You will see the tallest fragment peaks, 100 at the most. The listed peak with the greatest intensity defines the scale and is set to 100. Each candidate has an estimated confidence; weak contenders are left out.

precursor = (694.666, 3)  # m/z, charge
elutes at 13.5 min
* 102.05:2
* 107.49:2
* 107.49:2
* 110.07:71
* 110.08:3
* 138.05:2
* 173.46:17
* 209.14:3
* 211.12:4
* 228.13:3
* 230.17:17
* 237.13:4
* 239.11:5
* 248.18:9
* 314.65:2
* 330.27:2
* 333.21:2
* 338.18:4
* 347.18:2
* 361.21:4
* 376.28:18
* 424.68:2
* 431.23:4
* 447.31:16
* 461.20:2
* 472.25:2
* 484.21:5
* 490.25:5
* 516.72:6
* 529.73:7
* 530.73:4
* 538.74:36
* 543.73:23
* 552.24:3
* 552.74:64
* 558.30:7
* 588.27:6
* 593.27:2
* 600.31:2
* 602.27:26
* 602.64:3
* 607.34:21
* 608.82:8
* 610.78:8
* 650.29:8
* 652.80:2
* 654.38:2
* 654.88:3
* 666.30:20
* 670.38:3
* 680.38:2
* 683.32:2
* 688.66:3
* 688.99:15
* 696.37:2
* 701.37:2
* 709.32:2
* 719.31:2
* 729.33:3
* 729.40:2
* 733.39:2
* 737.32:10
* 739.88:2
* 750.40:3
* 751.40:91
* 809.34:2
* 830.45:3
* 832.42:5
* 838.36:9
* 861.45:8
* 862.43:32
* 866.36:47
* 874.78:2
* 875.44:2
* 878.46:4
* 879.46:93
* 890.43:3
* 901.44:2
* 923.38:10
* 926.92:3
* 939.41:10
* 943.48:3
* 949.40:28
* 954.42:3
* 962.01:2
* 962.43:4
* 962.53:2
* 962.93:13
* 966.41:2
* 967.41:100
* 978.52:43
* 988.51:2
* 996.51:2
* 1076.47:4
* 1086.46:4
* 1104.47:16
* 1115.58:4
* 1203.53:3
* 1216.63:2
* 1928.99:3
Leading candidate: (tmt)-MEC(cam)SETHVQGSC(cam)AK(tmt)
Reliability: very high
Modifications: a TMT 6/10/11-plex tag on the N-terminus, carbamidomethylation on C3, carbamidomethylation on C12 and a TMT 6/10/11-plex tag on K14
Calculated monoisotopic mass: 2080.9746 Da
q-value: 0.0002
Precursor neutral mass: 2080.976 Da
Order not shown by the fragments: G10-S11
Interpreted peaks:
967.41 → b6
879.46 → y6
751.40 → y5
110.07 → imm(H)
552.74 → b7 2+
866.36 → b5
978.52 → y7
862.43 → y6-NH3
949.40 → b6-H2O
602.27 → b8 2+
543.73 → b7-H2O 2+
607.34 → y3
666.30 → b9 2+
376.28 → y1
230.17 → cleaved tag
1104.47 → b7
447.31 → y2
688.99 → p-NH3 3+
939.41 → a6
737.32 → b4
838.36 → a5
608.82 → y9 2+
861.45 → y6-H2O
650.29 → b3
558.30 → y8 2+
239.11 → TH internal
490.25 → b2
338.18 → THV internal
237.13 → HV internal
1115.58 → y8
1086.46 → b7-H2O
1076.47 → a7
211.12 → TH-CO internal
431.23 → y6-H2O 2+
361.21 → b1
1203.53 → b8
688.66 → p-H2O 3+
209.14 → HV-CO internal
228.13 → VQ internal
729.33 → b11-H2O 2+
719.31 → b4-H2O
733.39 → y5-H2O
709.32 → a4
333.21 → a1
809.34 → b12-H2O 2+
593.27 → b8-H2O 2+
600.31 → y9-NH3 2+
1216.63 → y9
102.05 → imm(E)

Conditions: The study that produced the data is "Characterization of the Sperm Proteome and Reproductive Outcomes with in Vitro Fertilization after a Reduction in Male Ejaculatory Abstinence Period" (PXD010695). Source species: Homo sapiens. Sperm proteins digested with trypsin; label-free LC-MS/MS proteomics and analysis of lysine modifications (trimethyl, butyryl, propionyl, malonyl). Conditions of this sample: material: sperm from semen; clinical group: normal. Proteins were subjected to digestion with trypsin. Spectra were acquired by HCD fragmentation; the instrument was Orbitrap Fusion.